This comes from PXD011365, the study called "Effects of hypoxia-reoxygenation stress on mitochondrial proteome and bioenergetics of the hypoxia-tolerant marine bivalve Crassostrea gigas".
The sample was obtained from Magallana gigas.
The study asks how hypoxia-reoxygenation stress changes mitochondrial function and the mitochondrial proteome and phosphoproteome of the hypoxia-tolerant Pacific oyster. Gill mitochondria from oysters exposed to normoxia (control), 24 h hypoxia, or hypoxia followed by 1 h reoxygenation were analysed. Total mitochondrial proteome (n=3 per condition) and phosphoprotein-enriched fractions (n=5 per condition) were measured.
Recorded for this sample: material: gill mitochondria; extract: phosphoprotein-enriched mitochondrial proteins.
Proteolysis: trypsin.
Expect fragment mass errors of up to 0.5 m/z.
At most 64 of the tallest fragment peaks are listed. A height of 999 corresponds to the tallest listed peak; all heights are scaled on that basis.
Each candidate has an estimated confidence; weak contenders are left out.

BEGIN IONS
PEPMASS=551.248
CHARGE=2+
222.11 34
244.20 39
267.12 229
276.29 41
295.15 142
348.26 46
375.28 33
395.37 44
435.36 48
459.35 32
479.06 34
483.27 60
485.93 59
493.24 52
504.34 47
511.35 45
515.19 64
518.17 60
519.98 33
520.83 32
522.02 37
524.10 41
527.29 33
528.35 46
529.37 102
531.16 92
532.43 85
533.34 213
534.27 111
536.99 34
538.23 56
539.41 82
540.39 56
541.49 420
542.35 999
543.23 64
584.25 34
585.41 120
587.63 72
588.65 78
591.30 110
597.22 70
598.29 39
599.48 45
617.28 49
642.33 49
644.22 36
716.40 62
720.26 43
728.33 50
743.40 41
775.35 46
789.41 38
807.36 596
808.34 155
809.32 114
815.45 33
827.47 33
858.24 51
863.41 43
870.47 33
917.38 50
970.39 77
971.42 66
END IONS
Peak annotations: 276.29: y2 +TR, 375.28: y3 +V, 504.34: y4 +E, 591.30: y5 +S, 720.26: y6 +E, 807.36: y7 +S, 970.39: y8 +Y, 295.15: b2 +MY, 789.41: y7-H2O, 493.24: b4-H2O, 267.12: a2, 542.35: parent-H2O 2+
Plausible peptides:
- MYSESEVTR: 0.99
Mods: none
Intensity explained: 41%
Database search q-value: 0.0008
Precursor neutral mass: 1100.481 Da